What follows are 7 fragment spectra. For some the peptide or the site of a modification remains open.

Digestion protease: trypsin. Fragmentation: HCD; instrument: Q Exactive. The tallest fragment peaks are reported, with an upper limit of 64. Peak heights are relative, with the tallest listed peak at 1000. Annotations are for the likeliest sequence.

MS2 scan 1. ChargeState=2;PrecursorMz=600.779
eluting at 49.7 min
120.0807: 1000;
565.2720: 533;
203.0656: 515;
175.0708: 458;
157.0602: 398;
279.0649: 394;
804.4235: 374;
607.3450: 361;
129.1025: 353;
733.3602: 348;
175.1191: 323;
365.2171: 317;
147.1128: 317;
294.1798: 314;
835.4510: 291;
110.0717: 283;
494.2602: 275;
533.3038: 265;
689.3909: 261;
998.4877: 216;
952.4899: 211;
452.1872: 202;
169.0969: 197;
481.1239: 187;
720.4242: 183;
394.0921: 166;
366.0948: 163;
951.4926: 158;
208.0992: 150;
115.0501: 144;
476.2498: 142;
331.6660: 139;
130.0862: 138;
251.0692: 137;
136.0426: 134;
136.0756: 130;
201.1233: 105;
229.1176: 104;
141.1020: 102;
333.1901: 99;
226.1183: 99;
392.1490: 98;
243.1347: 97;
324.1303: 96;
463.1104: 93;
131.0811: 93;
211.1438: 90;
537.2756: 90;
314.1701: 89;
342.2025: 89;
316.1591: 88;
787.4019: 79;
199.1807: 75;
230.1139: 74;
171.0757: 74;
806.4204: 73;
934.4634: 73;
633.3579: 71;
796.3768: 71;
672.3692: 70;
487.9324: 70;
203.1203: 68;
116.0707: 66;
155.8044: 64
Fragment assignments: [(147.1128, "y1 +K"), (294.1798, "y2 +F"), (365.2171, "y3 +A"), (494.2602, "y4 +E"), (607.3450, "y5 +L"), (720.4242, "y6 +L"), (835.4510, "y7 +D"), (998.4877, "y8 +M[Dioxidation]"), (203.0656, "b2 +SD"), (366.0948, "b3 +M[Dioxidation]"), (481.1239, "b4 +D"), (129.1025, "y1-H2O"), (130.0862, "y1-NH3"), (476.2498, "y4-H2O"), (463.1104, "b4-H2O"), (175.0708, "a2"), (314.1701, "int(LEA)"), (342.2025, "int(DLL)"), (392.1490, "int(M[Dioxidation]DL)"), (394.0921, "int(DM[Dioxidation]D)"), (120.0807, "imm. F")]
Proposed peptide: SDM[Dioxidation]DLLEAFK
Estimated confidence: high
Observed mass: 1199.543 Da

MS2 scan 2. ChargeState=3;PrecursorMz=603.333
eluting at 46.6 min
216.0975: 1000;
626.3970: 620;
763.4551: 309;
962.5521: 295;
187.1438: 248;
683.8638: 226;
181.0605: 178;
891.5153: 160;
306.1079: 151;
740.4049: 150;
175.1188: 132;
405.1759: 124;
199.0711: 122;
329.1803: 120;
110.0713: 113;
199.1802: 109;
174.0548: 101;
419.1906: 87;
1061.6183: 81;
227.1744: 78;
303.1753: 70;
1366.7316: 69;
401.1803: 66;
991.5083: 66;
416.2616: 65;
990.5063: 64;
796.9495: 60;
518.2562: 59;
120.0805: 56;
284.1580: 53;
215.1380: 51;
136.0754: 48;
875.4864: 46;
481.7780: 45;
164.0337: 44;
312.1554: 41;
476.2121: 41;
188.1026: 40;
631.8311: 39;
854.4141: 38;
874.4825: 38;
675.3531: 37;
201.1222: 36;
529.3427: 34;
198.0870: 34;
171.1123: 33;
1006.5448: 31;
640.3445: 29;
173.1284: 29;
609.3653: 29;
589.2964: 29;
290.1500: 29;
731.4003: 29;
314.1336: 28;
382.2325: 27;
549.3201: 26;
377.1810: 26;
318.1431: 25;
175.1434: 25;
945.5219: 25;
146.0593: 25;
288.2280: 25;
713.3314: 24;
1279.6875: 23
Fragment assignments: [(175.1188, "y1 +R"), (303.1753, "y2 +Q"), (416.2616, "y3 +L"), (529.3427, "y4 +L"), (626.3970, "y5 +P"), (763.4551, "y6 +H"), (382.2325, "y6^2+"), (891.5153, "y7 +Q"), (962.5521, "y8 +A"), (481.7780, "y8^2+"), (1061.6183, "y9 +V"), (1279.6875, "y10 +W[Dioxidation]"), (640.3445, "y10^2+"), (1366.7316, "y11 +S"), (683.8638, "y11^2+"), (740.4049, "y12^2+ +L"), (796.9495, "y13^2+ +I"), (216.0975, "b2 +SQ"), (329.1803, "b3 +I"), (609.3653, "y5-NH3"), (874.4825, "y7-NH3"), (945.5219, "y8-NH3"), (631.8311, "y10-NH3^2+"), (675.3531, "y11-NH3^2+"), (731.4003, "y12-H2O^2+"), (198.0870, "b2-H2O"), (199.0711, "b2-NH3"), (312.1554, "b3-NH3"), (188.1026, "a2"), (171.1123, "int(VA)"), (173.1284, "int(LS-CO)"), (199.1802, "int(IL-CO)"), (201.1222, "int(LS)"), (227.1744, "int(IL)"), (290.1500, "int(W[Dioxidation]V-CO)"), (306.1079, "int(SW[Dioxidation])"), (318.1431, "int(W[Dioxidation]V)"), (401.1803, "int(LSW[Dioxidation]-H2O)"), (405.1759, "int(SW[Dioxidation]V)"), (419.1906, "int(LSW[Dioxidation])"), (476.2121, "int(SW[Dioxidation]VA)"), (518.2562, "int(LSW[Dioxidation]V)"), (110.0713, "imm. H")]
Proposed peptide: SQILSW[Dioxidation]VAQHPLLQR
Estimated confidence: high
Observed mass: 1806.977 Da

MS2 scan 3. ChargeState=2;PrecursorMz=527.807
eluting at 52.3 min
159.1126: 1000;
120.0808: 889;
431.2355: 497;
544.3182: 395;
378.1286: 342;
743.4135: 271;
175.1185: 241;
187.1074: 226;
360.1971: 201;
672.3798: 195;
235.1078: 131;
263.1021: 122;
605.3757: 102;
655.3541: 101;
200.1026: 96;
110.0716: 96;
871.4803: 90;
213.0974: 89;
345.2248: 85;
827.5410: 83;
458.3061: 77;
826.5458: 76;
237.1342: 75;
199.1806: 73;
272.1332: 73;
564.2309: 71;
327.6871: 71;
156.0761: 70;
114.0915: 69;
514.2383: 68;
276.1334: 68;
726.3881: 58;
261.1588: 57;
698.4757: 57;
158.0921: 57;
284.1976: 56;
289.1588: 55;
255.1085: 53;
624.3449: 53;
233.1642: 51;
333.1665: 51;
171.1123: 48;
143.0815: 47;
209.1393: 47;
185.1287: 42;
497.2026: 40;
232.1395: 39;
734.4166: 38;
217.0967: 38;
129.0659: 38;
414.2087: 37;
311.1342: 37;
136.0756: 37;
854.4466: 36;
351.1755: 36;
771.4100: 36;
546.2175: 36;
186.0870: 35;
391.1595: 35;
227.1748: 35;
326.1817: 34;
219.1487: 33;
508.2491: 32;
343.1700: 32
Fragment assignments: [(156.0761, "y1 +H"), (213.0974, "y2 +G"), (326.1817, "y3 +L"), (624.3449, "y6 +VQA"), (771.4100, "y7 +F"), (171.1123, "b2 +LG"), (284.1976, "b3 +L"), (508.2491, "y5-NH3"), (110.0716, "imm. H"), (120.0808, "imm. F")]
Proposed peptide: LGLFVQALGH
Estimated confidence: moderate
Observed mass: 1053.599 Da

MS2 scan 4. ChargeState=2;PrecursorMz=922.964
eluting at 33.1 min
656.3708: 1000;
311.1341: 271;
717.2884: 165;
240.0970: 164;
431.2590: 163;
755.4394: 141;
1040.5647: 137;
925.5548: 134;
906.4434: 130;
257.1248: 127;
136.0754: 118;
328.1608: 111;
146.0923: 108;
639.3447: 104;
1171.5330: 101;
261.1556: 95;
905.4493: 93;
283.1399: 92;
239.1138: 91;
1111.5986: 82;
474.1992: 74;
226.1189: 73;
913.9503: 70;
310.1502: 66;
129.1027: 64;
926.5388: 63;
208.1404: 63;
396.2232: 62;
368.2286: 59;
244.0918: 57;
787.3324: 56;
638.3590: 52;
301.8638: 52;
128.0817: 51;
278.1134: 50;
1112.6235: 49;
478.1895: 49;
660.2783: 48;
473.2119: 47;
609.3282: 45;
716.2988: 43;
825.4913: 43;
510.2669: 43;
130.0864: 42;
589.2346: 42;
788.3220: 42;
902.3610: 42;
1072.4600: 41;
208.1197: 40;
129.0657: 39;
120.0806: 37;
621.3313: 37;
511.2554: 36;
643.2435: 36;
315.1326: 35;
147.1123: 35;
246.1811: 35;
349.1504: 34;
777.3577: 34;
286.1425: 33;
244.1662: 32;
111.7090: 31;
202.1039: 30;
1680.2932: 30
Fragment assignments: [(147.1123, "y1 +K"), (261.1556, "y2 +N"), (431.2590, "y4 +GL"), (656.3708, "y6 +PQ"), (755.4394, "y7 +V"), (925.5548, "y9 +GI"), (1040.5647, "y10 +N[Deamidated]"), (1111.5986, "y11 +A"), (257.1248, "b2 +QQ"), (328.1608, "b3 +A"), (129.1027, "y1-H2O"), (130.0864, "y1-NH3"), (639.3447, "y6-NH3"), (239.1138, "b2-H2O"), (240.0970, "b2-NH3"), (310.1502, "b3-H2O"), (311.1341, "b3-NH3"), (473.2119, "b4-H2O"), (474.1992, "b4-NH3"), (716.2988, "b6-H2O"), (717.2884, "b6-NH3"), (787.3324, "b7-H2O"), (788.3220, "b7-NH3"), (902.3610, "b8-H2O"), (1072.4600, "b10-H2O"), (1171.5330, "b11-H2O"), (913.9503, "parent-H2O^2+"), (226.1189, "int(PQ)"), (244.0918, "int(NE)"), (278.1134, "int(YN)"), (283.1399, "int(PQG)"), (349.1504, "int(AYN)"), (396.2232, "int(PQGL)"), (478.1895, "int(AYNE)"), (510.2669, "int(PQGLN)"), (136.0754, "imm. Y")]
Proposed peptide: QQAYNEAN[Deamidated]GIVPQGLNK
Estimated confidence: high
Observed mass: 1843.913 Da

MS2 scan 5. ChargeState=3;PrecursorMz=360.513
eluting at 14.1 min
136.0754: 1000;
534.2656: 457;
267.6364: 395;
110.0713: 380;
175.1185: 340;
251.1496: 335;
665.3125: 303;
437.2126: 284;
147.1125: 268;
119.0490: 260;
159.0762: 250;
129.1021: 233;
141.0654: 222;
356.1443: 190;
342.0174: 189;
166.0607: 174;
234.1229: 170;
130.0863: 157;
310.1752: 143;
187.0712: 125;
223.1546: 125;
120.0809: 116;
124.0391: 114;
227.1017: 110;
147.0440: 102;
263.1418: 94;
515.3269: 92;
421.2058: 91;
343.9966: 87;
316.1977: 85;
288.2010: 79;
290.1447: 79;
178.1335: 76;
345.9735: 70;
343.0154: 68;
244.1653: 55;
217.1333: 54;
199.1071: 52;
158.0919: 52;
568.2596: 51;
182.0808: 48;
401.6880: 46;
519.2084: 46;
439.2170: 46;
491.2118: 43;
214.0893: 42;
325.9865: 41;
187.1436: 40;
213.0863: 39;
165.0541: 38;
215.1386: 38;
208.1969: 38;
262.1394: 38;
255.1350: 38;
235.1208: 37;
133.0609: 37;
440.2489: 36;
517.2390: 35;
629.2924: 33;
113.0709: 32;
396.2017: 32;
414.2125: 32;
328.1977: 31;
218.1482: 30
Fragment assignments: [(147.1125, "y1 +K"), (310.1752, "y2 +Y"), (439.2170, "y3 +E"), (568.2596, "y4 +E"), (665.3125, "y5 +P"), (401.6880, "y6^2+ +H"), (414.2125, "b3 +YLH"), (129.1021, "y1-H2O"), (130.0863, "y1-NH3"), (421.2058, "y3-H2O"), (396.2017, "b3-H2O"), (356.1443, "int(PEE)"), (519.2084, "int(PEEY)"), (110.0713, "imm. H"), (136.0754, "imm. Y")]
Proposed peptide: YLHPEEYK picked at isotope +1
Estimated confidence: very high
Observed mass: 1078.517 Da (M+1 peak)

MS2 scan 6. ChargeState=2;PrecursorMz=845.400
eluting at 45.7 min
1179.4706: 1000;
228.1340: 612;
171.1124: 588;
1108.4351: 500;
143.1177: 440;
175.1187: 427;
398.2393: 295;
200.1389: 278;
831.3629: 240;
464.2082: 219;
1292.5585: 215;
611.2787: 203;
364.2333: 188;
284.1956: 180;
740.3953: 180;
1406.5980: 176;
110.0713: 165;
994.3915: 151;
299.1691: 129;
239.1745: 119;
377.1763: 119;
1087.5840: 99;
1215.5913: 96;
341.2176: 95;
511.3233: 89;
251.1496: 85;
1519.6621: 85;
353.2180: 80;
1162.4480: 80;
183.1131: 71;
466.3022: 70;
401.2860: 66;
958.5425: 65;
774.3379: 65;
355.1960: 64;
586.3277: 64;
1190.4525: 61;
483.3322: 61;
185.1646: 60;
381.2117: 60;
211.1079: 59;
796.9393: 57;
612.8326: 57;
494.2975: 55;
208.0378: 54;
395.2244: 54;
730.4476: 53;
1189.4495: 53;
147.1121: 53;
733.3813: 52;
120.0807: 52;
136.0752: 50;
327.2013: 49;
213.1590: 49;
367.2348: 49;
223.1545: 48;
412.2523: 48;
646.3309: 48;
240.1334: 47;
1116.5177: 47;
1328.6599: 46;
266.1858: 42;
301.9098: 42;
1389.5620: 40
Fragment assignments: [(175.1187, "y1 +R"), (377.1763, "y3 +SD"), (464.2082, "y4 +S"), (611.2787, "y5 +F"), (774.3379, "y6 +Y"), (831.3629, "y7 +G"), (994.3915, "y8 +M[Dioxidation]"), (1108.4351, "y9 +N"), (1179.4706, "y10 +A"), (1292.5585, "y11 +I"), (1406.5980, "y12 +N"), (171.1124, "b2 +AV"), (284.1956, "b3 +L"), (398.2393, "b4 +N"), (511.3233, "b5 +I"), (1162.4480, "y10-NH3"), (1389.5620, "y12-NH3"), (266.1858, "b3-H2O"), (381.2117, "b4-NH3"), (494.2975, "b5-NH3"), (143.1177, "a2"), (185.1646, "int(VL-CO)"), (200.1389, "int(LN-CO)"), (213.1590, "int(VL)"), (228.1340, "int(LN)"), (299.1691, "int(NIA)"), (327.2013, "int(VLN)"), (341.2176, "int(LNI)"), (412.2523, "int(LNIA)"), (120.0807, "imm. F"), (136.0752, "imm. Y")]
Proposed peptide: AVLNIANM[Dioxidation]GYFSSDR
Estimated confidence: high
Observed mass: 1688.785 Da

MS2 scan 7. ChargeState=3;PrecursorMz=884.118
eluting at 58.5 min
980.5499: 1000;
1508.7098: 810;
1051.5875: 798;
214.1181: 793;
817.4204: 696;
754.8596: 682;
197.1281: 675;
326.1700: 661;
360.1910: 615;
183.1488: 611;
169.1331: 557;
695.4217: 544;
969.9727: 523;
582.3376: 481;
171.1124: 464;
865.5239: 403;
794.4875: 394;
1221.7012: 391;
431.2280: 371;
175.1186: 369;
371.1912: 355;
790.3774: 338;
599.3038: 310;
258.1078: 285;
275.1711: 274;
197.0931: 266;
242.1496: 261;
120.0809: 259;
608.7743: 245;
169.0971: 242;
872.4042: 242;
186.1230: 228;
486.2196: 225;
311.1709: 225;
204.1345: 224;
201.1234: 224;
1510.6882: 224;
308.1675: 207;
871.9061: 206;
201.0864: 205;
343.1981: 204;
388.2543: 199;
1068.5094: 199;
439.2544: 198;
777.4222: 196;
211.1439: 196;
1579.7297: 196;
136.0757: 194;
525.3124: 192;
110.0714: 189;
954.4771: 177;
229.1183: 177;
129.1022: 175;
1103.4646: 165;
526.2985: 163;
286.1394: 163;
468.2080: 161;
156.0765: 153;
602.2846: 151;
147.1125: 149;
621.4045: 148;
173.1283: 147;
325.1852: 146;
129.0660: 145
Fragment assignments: [(147.1125, "y1 +K"), (204.1345, "y2 +G"), (275.1711, "y3 +A"), (388.2543, "y4 +L"), (525.3124, "y5 +H"), (582.3376, "y6 +G"), (695.4217, "y7 +L"), (794.4875, "y8 +V"), (865.5239, "y9 +A"), (980.5499, "y10 +N[Deamidated]"), (1051.5875, "y11 +A"), (526.2985, "y11^2+"), (1221.7012, "y13 +GL"), (214.1181, "b2 +VN"), (311.1709, "b3 +P"), (129.1022, "y1-H2O"), (197.0931, "b2-NH3"), (186.1230, "a2"), (242.1496, "int(GLA)"), (258.1078, "int(AN[Deamidated]A)"), (286.1394, "int(N[Deamidated]AV)"), (325.1852, "int(NPI)"), (326.1700, "int(PID)"), (371.1912, "int(LAN[Deamidated]A)"), (602.2846, "int(PIDFE)"), (110.0714, "imm. H"), (120.0809, "imm. F")]
Proposed peptide: VNPIDFENSEGNLGLAN[Deamidated]AVLGHLAGK
Estimated confidence: very high
Observed mass: 2649.332 Da